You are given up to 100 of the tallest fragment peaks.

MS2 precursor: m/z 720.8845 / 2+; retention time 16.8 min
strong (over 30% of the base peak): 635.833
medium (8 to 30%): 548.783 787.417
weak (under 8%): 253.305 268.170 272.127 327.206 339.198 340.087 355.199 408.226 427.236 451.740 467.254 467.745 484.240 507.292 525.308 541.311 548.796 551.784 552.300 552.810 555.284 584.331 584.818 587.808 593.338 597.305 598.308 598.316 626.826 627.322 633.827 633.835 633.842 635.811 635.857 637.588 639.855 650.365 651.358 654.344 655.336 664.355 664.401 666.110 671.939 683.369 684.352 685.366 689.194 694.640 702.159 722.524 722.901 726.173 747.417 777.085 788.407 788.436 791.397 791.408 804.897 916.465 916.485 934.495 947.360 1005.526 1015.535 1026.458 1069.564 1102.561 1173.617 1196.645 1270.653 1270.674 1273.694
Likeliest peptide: AVPASVEHGRVYVG (99%)
Modifications: none; Molecular formula: C64H101N19O19; Calculated monoisotopic mass: 1439.7521 Da; Precursor error: +1.6 ppm; Share of listed intensity explained: 58%; Bond coverage: 12 of 13; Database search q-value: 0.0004; Taxon: Mus musculus
Fragment annotation: 268.170 is b3, 339.198 is b4, 355.199 is int VPAS, 408.226 is b5-H2O, 484.240 is int PASVE, 507.292 is b6-H2O, 525.308 is b6, 551.784 is y10^2, 552.300 is b11^2, 593.338 is y5, 626.826 is y12-H2O^2, 627.322 is y12-NH3^2, 633.835 is b12^2, 635.833 is y12^2, 650.365 is y6, 654.344 is b7, 683.369 is b13^2, 685.366 is y13^2, 787.417 is y7, 791.408 is b8, 916.465 is y8, 1015.535 is y9, 1102.561 is y10, 1173.617 is y11, 1270.653 is y12

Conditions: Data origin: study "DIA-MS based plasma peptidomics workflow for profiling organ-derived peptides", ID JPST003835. Biological source: Mus musculus. Sample details: material: liver; extract: endogenous peptide extract. No protease was added before measurement. Mass spectrometer used: timsTOF HT.